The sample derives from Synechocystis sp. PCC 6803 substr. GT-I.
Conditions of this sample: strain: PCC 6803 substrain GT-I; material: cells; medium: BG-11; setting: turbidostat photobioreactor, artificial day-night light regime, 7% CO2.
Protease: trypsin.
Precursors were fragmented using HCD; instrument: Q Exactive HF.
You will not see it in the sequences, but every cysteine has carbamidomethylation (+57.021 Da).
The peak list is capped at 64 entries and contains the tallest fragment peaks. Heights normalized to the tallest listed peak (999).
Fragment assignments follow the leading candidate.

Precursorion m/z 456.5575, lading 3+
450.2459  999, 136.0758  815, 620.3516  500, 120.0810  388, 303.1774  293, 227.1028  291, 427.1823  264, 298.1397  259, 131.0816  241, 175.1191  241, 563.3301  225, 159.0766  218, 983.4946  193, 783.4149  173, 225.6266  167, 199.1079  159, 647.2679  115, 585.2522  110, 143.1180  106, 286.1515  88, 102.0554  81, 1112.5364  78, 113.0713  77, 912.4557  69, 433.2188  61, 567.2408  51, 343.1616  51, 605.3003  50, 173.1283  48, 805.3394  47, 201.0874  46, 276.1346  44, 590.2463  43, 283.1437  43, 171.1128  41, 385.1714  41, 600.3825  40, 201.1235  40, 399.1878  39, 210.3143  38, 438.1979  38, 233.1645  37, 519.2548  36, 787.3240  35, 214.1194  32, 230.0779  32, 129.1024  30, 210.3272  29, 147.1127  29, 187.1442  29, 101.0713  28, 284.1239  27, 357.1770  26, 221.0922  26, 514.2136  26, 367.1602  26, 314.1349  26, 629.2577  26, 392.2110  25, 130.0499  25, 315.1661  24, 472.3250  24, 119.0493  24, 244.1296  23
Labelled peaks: y1 +R = 175.1191, y2 +Q = 303.1774, y3 +F = 450.2459, y3 2+ = 225.6266, y4 +L = 563.3301, y5 +G = 620.3516, y6 +Y = 783.4149, y6 2+ = 392.2110, y7 +E = 912.4557, y8 +A = 983.4946, y9 +E = 1112.5364, y10 2+ +P = 605.3003, b2 +AS = 159.0766, b4 +PE = 385.1714, b6 +AE = 585.2522, b8 +YG = 805.3394, y2-NH3 = 286.1515, y3-NH3 = 433.2188, b4-H2O = 367.1602, b5-H2O = 438.1979, b6-H2O = 567.2408, b8-H2O = 787.3240, a2 = 131.0816, a4 = 357.1770, internal GL-CO = 143.1180, internal GL = 171.1128, internal PE-CO = 199.1079, internal EA = 201.0874, internal YG = 221.0922, internal PE = 227.1028, internal FQ = 276.1346, internal PEA = 298.1397, internal SPE = 314.1349, internal PEAE = 427.1823, internal PEAEY = 590.2463, internal PEAEYG = 647.2679, imm Q = 101.0713, imm E = 102.0554, imm F = 120.0810, imm Y = 136.0758
Putative peptide: ASPEAEYGLFQR
Conf.: 99%
Modifications: none
Molecular formula: C61H90N16O20
Precursor mass error: -0.8 ppm
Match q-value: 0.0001
From protein: Putative OxPP cycle protein OpcA (opcA, P73720)
Neutral mass: 1366.651 Da
Order not fixed by the main ion series: A1-S2